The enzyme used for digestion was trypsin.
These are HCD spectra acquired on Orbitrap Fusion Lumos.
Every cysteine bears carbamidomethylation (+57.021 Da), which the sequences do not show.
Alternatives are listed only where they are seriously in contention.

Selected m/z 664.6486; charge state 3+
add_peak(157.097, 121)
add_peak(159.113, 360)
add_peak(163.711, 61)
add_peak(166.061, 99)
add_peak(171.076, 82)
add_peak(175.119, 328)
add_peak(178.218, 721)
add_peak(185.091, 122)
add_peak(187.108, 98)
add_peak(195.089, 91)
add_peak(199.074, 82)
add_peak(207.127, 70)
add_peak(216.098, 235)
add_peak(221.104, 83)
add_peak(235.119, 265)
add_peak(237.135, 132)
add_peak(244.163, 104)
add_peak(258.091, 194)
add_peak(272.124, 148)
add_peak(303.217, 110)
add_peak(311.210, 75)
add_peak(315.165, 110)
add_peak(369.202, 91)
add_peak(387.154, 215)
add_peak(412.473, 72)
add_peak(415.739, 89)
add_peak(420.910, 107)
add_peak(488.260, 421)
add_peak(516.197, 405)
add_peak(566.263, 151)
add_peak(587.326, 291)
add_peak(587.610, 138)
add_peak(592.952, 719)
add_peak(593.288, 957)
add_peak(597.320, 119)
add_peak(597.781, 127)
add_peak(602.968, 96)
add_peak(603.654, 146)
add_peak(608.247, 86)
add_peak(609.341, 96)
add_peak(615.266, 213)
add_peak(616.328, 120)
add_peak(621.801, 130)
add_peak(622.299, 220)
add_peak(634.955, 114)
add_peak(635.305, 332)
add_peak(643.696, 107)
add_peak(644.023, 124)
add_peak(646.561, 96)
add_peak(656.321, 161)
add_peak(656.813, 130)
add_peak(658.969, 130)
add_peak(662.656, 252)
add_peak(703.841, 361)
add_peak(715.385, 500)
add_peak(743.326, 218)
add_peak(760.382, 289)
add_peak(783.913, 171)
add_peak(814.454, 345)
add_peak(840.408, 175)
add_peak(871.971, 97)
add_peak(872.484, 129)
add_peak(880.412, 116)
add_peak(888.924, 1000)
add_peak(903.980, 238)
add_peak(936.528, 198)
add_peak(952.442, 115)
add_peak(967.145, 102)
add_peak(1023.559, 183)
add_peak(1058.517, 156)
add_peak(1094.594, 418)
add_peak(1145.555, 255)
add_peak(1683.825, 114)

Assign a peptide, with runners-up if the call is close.
#1 TNPCLHGGRCLEVEGHR: high, 99%

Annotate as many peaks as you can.
175.119: y1; 199.074: b2-17; 216.098: b2; 369.202: y3; 592.952: y15^3; 593.288: y15^3 M+1; 635.305: y11^2; 658.969: precursor-17^3; 703.841: y12^2; 760.382: y13^2; 880.412: y15-17^2; 888.924: y15^2